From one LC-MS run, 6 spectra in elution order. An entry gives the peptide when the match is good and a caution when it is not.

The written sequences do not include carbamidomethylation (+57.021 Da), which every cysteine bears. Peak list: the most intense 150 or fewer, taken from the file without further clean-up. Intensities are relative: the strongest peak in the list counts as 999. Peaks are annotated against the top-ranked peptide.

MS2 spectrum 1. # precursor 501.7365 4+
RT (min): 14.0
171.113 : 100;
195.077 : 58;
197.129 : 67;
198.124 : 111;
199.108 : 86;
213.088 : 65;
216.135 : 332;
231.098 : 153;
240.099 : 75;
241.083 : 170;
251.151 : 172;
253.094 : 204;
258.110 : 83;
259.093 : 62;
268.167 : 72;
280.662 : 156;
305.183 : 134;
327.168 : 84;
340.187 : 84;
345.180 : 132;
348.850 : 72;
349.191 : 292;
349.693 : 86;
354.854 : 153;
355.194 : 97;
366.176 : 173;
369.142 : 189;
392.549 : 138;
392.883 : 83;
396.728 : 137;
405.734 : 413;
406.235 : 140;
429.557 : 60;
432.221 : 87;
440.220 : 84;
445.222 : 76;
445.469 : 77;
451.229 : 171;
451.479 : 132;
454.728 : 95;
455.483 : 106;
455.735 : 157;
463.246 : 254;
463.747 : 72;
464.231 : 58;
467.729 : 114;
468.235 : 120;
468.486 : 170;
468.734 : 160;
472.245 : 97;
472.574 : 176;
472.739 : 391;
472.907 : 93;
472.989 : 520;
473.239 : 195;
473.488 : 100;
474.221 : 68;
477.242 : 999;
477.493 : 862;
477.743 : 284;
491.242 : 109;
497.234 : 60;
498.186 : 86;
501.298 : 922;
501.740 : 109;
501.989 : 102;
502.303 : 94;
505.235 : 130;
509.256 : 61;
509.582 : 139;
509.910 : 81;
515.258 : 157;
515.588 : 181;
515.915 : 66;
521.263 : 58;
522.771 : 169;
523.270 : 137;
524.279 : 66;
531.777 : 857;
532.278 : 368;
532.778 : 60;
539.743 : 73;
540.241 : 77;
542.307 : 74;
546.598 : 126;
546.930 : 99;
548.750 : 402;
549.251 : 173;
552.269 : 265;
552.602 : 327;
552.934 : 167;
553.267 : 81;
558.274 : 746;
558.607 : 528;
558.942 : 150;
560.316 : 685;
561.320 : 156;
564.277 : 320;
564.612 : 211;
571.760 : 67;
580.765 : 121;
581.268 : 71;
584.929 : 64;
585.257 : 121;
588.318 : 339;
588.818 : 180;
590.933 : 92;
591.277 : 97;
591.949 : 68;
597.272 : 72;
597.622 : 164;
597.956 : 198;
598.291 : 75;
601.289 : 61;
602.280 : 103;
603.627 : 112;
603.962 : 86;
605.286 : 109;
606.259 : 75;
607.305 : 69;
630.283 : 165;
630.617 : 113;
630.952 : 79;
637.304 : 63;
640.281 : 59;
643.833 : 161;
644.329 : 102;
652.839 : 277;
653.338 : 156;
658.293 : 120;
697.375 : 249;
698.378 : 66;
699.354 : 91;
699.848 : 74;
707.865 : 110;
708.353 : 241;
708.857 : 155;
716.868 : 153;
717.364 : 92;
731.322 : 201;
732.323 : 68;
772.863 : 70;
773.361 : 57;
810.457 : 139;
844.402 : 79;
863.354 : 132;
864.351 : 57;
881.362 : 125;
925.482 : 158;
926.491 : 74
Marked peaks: 477.242 parent-H3PO4 4+, 477.493 parent-H3PO4 4+ 13C, 531.777 y9-H3PO4 2+, 560.316 y5-H3PO4, 405.734 y7-H3PO4 2+, 548.750 b9 2+, 532.278 y9-H3PO4 2+ 13C, 588.318 y10-H3PO4 2+, 216.135 b2, 564.277 b14 3+, 349.191 y6-H3PO4 2+, 477.743 parent-H3PO4 4+ 13C2, 652.839 y11-H3PO4 2+, 463.246 y8-H3PO4 2+, 697.375 y6-H3PO4, 564.612 b14 3+ 13C, 253.094 internal HD, 731.322 b6, 588.818 y10-H3PO4 2+ 13C, 366.176 internal LHD, 549.251 b9 2+ 13C, 251.151 internal LH, 241.083 internal EE-H2O, 925.482 y8-H3PO4, 561.320 y5-H3PO4 13C, 653.338 y11-H3PO4 2+ 13C, 280.662 y5-H3PO4 2+, 716.868 y12-H3PO4 2+, 231.098 internal EE-CO, 406.235 y7-H3PO4 2+ 13C, 810.457 y7-H3PO4, 345.180 b3, 580.765 y9 2+, 585.257 b5-NH3, 658.293 y5, 198.124 b2-H2O, 501.740 parent 4+, 491.242 b8 2+, 605.286 b10 2+, 602.280 b5, 501.989 parent 4+ 13C, 717.364 y12-H3PO4 2+ 13C, 349.693 y6-H3PO4 2+ 13C, 199.108 b2-NH3, 327.168 b3-H2O, 258.110 internal EQ, 844.402 b7, 540.241 b9-NH3 2+, 240.099 internal EQ-H2O, 926.491 y8-H3PO4 13C, 539.743 b9-H2O 2+, 463.747 y8-H3PO4 2+ 13C, 581.268 y9 2+ 13C, 474.221 b4, 732.323 b6 13C, 571.760 y9-H2O 2+, 698.378 y6-H3PO4 13C, 637.304 y10 2+, 259.093 internal EE, 497.234 parent-H2O 4+, 532.778 y9-H3PO4 2+ 13C2, 640.281 y5-H2O
Candidate peptides:
1. SKEEQELHDIHSTRS[Phospho]K | 0.65
2. SKEEQELHDIHS[Phospho]TRSK | 0.15
3. SKEEQELHDIHST[Phospho]RSK | 0.15
These differ only in where the modification sits.
Protein match: Neuronal membrane glycoprotein M6-a (Gpm6a, P35802) | Taxon: Mus musculus | Measured neutral mass: 2002.917 Da

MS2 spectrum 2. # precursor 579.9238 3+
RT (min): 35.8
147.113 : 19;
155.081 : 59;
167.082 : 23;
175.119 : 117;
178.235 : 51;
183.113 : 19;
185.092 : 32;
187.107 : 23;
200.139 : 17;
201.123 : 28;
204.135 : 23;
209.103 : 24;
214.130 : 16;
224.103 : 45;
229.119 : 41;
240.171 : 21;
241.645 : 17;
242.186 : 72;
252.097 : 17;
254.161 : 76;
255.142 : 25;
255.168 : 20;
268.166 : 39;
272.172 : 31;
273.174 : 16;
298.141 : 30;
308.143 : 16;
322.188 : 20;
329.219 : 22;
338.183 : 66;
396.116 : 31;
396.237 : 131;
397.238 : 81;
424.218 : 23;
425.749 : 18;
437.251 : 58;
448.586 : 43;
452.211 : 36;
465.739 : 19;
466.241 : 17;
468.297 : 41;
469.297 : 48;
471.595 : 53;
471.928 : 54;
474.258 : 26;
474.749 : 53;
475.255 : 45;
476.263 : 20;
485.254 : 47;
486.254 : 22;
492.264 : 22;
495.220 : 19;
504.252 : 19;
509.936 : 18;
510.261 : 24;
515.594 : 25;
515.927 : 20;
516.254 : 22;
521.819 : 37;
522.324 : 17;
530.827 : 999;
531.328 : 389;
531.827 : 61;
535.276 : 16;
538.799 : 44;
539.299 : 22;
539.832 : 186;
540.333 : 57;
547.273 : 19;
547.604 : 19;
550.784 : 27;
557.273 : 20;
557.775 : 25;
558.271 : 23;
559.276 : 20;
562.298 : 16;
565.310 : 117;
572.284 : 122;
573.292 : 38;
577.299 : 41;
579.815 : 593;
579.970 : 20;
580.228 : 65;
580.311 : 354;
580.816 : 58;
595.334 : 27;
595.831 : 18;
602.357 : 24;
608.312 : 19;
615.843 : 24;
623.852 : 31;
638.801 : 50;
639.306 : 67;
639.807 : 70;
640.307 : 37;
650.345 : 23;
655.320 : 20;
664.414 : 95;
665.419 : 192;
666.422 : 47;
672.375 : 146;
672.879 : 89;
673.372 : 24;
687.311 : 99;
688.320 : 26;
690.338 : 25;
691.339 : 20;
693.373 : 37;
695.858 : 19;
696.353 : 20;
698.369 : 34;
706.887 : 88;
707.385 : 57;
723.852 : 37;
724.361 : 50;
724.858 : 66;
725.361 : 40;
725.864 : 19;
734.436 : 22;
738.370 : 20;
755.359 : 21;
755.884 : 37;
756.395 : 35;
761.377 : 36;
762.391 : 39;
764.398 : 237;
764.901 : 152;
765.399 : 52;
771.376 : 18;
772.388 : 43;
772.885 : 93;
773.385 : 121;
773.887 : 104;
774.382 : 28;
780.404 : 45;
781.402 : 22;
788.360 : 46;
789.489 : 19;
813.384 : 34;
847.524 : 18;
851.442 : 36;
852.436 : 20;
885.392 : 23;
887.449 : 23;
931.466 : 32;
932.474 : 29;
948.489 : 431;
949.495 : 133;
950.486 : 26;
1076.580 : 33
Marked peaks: 572.284 y4, 175.119 y1, 687.311 y5, 242.186 b2, 485.254 y3, 788.360 y6, 573.292 y4 13C, 688.320 y5 13C, 486.254 y3 13C, 329.219 b3, 322.188 y2
Candidate peptides:
1. LKSPS[Phospho]QDNTDSYFR | 0.70
2. LKS[Phospho]PSQDNTDSYFR | 0.15
These differ only in where the modification sits.
Protein match: RAS protein activator like 2 (Rasal2, E9PW37) | Taxon: Mus musculus | Measured neutral mass: 1736.750 Da

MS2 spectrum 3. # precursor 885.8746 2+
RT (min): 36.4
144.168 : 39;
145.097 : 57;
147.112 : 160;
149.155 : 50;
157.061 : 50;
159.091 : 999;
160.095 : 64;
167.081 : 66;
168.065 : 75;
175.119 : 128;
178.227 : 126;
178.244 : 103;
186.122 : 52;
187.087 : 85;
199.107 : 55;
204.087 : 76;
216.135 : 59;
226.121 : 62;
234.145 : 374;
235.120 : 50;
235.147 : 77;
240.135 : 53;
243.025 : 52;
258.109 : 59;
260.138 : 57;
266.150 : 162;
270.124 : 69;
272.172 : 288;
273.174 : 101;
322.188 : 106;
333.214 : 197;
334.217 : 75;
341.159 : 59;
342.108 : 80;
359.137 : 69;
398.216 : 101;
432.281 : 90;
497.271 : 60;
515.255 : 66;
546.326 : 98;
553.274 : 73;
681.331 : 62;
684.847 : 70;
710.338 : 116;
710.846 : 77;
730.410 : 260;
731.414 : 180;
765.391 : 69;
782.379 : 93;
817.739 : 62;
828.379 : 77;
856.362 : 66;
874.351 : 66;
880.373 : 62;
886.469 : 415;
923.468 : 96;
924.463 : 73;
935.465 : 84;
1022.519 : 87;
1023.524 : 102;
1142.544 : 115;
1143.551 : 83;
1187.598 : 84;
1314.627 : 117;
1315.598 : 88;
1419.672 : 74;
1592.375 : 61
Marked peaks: 159.091 imm(W), 234.145 y2, 730.410 y7, 333.214 y3, 731.414 y7 13C, 147.112 y1, 1142.544 y12-H3PO4, 546.326 y5, 432.281 y4, 1143.551 y12-H3PO4 13C, 235.147 y2 13C, 334.217 y3 13C, 359.137 internal WGD, 160.095 imm(W) 13C, 880.373 y8-NH3, 497.271 internal PSNVV, 341.159 b3-H2O, 216.135 y2-H2O, 145.097 a2
Candidate peptides:
1. ATWGDGGDNS[Phospho]PSNVVSK | 0.90
Theoretical neutral mass: 1769.7258 Da | Matched intensity: 42% | Protein match: Synaptosomal-associated protein 23 (Snap23, O09044) | Taxon: Mus musculus | Measured neutral mass: 1769.735 Da

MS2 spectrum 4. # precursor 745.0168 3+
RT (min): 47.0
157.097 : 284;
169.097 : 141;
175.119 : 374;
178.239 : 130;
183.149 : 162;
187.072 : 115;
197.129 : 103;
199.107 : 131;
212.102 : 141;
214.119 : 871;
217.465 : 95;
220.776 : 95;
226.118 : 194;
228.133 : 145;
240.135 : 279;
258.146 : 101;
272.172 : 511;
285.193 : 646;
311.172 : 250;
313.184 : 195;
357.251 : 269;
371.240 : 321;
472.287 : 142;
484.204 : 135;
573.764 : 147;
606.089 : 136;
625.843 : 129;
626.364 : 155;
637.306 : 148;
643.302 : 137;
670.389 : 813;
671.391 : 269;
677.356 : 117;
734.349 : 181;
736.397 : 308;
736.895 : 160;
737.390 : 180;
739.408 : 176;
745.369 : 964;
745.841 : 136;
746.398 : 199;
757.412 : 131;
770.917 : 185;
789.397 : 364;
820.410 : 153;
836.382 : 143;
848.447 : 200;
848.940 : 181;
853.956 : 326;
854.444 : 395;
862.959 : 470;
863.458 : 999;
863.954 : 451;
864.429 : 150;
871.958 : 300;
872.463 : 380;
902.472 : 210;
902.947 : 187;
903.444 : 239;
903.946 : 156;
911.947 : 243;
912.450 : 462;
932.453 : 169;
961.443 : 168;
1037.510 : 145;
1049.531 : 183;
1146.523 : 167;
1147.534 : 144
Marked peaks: 214.119 b3, 670.389 y6, 285.193 a4, 912.450 y17-H3PO4 2+ 13C, 854.444 y8-H3PO4, 175.119 y1, 371.240 y3, 736.397 y14-H3PO4 2+, 157.097 b2, 671.391 y6 13C, 911.947 y17-H3PO4 2+, 313.184 b4, 739.408 y7-H3PO4, 1146.523 y10, 736.895 y14-H3PO4 2+ 13C, 573.764 y10 2+, 228.133 y4-NH3 2+, 1147.534 y10 13C, 472.287 y4
Candidate peptides:
1. GVGVPSS[Phospho]PVRAPPDS[Phospho]PTTPVR | 0.70
2. GVGVPS[Phospho]SPVRAPPDS[Phospho]PTTPVR | 0.20
These differ only in where the modification sits.
Protein match: Tau-tubulin kinase 1 (Ttbk1, Q6PCN3) | Taxon: Mus musculus | Measured neutral mass: 2232.029 Da

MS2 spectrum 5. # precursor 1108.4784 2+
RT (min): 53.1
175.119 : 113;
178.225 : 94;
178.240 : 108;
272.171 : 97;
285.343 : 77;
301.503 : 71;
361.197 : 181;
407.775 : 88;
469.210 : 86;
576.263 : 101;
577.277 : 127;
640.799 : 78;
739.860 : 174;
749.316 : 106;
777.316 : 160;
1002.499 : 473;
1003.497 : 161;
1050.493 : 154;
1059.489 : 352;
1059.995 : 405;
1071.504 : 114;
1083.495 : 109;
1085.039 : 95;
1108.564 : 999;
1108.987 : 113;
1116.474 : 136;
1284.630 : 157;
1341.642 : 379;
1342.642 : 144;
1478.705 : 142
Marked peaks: 1002.499 y8, 1059.995 parent-H3PO4 2+ 13C, 1341.642 y13-H3PO4, 1059.489 parent-H3PO4 2+, 361.197 y2, 739.860 y14-H3PO4 2+, 1003.497 y8 13C, 777.316 b7, 1284.630 y12-H3PO4, 1342.642 y13-H3PO4 13C, 1478.705 y14-H3PO4, 1116.474 b12-H3PO4, 577.277 y4, 175.119 y1
Candidate peptides:
1. SSYSSQHGGGVS[Phospho]PQSLSEWR | 0.90
Theoretical neutral mass: 2214.9331 Da | Matched intensity: 55% | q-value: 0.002 | Protein match: Membrane-associated phosphatidylinositol transfer protein 1 (Pitpnm1, O35954) | Taxon: Mus musculus | Measured neutral mass: 2214.942 Da

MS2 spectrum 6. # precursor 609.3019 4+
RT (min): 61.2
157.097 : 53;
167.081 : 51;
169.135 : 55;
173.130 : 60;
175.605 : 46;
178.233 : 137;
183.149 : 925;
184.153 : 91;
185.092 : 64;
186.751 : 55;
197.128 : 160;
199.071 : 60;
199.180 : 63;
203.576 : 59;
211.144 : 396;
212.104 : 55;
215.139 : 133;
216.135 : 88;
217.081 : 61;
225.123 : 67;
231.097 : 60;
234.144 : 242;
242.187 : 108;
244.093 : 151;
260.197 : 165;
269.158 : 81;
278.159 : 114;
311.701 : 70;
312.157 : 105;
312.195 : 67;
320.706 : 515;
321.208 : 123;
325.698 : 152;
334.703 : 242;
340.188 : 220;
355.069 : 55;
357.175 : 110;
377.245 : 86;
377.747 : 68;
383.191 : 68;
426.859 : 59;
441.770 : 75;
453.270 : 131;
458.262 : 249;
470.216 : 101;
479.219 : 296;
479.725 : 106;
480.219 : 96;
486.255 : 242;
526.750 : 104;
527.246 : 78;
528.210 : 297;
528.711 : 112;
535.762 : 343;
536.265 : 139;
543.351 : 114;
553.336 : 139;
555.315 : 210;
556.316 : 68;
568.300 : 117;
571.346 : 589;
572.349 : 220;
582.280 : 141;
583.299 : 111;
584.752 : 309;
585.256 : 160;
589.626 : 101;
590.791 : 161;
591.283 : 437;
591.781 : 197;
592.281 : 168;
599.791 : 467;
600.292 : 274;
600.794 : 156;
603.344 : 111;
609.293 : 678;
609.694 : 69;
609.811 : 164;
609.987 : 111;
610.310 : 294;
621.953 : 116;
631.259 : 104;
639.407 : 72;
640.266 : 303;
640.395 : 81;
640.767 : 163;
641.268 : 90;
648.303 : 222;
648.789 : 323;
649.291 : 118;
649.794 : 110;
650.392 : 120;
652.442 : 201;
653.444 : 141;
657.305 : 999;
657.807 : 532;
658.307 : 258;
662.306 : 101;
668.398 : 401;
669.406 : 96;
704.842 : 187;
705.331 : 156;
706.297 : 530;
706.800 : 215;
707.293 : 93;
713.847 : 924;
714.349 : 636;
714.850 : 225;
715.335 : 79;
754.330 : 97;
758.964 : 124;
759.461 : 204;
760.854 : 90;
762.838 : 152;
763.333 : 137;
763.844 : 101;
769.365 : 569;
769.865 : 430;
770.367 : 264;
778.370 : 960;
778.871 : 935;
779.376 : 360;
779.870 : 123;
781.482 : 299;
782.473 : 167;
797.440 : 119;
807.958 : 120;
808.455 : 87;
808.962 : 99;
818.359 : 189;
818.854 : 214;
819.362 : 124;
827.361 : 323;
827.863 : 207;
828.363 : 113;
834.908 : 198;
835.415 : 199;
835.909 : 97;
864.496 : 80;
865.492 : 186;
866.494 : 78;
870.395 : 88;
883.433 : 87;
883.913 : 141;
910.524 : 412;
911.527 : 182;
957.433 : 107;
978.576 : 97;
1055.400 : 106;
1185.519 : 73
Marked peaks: 657.305 y12-H3PO4 2+, 778.370 y14-H3PO4 2+, 778.871 y14-H3PO4 2+ 13C, 183.149 internal LP-CO, 713.847 y13-H3PO4 2+, 714.349 y13-H3PO4 2+ 13C, 571.346 b5, 657.807 y12-H3PO4 2+ 13C, 706.297 y12 2+, 599.791 y11-H3PO4 2+, 910.524 b8, 668.398 b6, 211.144 internal LP, 779.376 y14-H3PO4 2+ 13C2, 535.762 y10-H3PO4 2+, 827.361 y14 2+, 648.789 y11 2+, 584.752 y10 2+, 640.266 y11-NH3 2+, 781.482 b7, 528.210 y9 2+, 479.219 y9-H3PO4 2+, 600.292 y11-H3PO4 2+ 13C, 658.307 y12-H3PO4 2+ 13C2, 458.262 b4, 334.703 b6 2+, 234.144 y2, 714.850 y13-H3PO4 2+ 13C2, 572.349 b5 13C, 340.188 internal PIE, 706.800 y12 2+ 13C, 818.854 y14-NH3 2+, 827.863 y14 2+ 13C, 835.415 y15-H3PO4 2+ 13C, 834.908 y15-H3PO4 2+, 818.359 y14-H2O 2+, 911.527 b8 13C, 640.767 y11-NH3 2+ 13C, 585.256 y10 2+ 13C, 600.794 y11-H3PO4 2+ 13C2, 762.838 y13 2+, 325.698 b6-H2O 2+, 244.093 internal DQ, 883.913 y15 2+, 536.265 y10-H3PO4 2+ 13C, 553.336 b5-H2O, 453.270 internal LPIE, 819.362 y14-NH3 2+ 13C, 779.870 y14-H3PO4 2+ 13C3, 650.392 b6-H2O, 649.291 y11 2+ 13C, 568.300 internal PIELD, 621.953 y16 3+, 543.351 a5, 828.363 y14 2+ 13C2, 528.711 y9 2+ 13C, 649.794 y11 2+ 13C2, 357.175 internal LDQ, 242.187 b2, 957.433 y9-H3PO4, 479.725 y9-H3PO4 2+ 13C, 1055.400 y9, 754.330 y13-NH3 2+, 669.406 b6 13C, 184.153 internal LP-CO 13C, 641.268 y11-NH3 2+ 13C2, 216.135 y2-H2O, 870.395 y8-H3PO4, 883.433 y16-H3PO4 2+, 217.081 internal ES, 199.071 internal ES-H2O
Candidate peptides:
1. IKESLPIELDQLSGRGS[Phospho]CHSK | 0.55
2. IKESLPIELDQLSGRGSCHS[Phospho]K | 0.25
3. IKESLPIELDQLS[Phospho]GRGSCHSK | 0.15
These differ only in where the modification sits.
Protein match: Oxidation resistance protein 1 (Oxr1, Q4KMM3) | Taxon: Mus musculus | Measured neutral mass: 2433.178 Da

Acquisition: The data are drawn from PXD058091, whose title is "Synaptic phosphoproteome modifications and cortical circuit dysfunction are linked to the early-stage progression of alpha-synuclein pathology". The sample derives from Mus musculus. Recorded for this sample: strain: C57; material: sensorimotor cortex homogenate; treatment: monomeric alpha-synuclein (control); time: 3 months post-injection; extract: phosphopeptide enrichment (PolyMAC). Cleavage enzyme: trypsin. Data were collected with HCD fragmentation on Orbitrap Fusion Lumos.